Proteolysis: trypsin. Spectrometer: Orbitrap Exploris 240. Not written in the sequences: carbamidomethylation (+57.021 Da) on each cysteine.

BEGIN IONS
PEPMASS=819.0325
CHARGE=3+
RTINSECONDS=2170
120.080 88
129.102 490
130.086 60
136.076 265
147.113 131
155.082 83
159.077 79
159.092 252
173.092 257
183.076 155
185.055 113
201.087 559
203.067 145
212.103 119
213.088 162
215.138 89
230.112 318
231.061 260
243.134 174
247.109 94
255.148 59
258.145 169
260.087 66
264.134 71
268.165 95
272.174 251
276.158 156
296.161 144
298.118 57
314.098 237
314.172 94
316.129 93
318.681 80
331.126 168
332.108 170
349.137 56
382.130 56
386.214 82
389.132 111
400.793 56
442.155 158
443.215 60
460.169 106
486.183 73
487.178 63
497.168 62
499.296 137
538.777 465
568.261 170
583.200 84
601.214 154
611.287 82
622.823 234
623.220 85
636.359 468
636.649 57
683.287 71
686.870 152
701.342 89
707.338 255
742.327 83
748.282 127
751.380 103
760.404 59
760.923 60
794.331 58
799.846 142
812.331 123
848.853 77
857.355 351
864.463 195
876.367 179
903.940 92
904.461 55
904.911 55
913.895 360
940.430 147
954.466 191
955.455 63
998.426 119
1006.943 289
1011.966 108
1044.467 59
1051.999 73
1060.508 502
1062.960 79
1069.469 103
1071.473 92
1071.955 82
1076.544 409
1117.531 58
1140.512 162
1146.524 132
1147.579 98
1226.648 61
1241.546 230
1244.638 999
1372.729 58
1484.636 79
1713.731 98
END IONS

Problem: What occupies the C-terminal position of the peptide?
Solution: Lysine [K].

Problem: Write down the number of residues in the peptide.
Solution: The peptide has 20 residues.

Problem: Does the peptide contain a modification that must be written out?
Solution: No, none.

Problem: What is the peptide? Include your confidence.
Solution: EALEWLDDNQTAEKEDYEEK
How sure: 99%

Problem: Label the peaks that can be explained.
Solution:
201.087,b2
129.102,y1-18
913.895,y15^2
857.355,y14^2
1006.943,y16^2
136.076,Imm-Y
173.092,a2
159.092,Imm-W
1241.546,y10
568.261,y4
258.145,y2-18
1140.512,y9
276.158,y2
183.076,b2-18
940.430,y7
296.161,b3-18
799.846,y13^2
147.113,y1
812.331,y6
998.426,y16-17^2
1069.469,y8
1713.731,y14
314.172,b3
1071.473,y17^2
742.327,y12^2
611.287,b5-18
1062.960,y17-17^2
848.853,y14-17^2
683.287,y5
443.215,b4
130.086,y1-17
794.331,y6-18
904.911,y15-18^2
Likely also present: DDTQYSDGTGNPDTGDDFKPAPDIDHLNPR [z=4] - b2 231.061, y2 272.174, b3 332.108, y3 386.214, b4 460.169, y4 499.296, y5 636.359, y6 751.380, y9 1076.544, y10 1147.579, y11 1244.638, y12 1372.729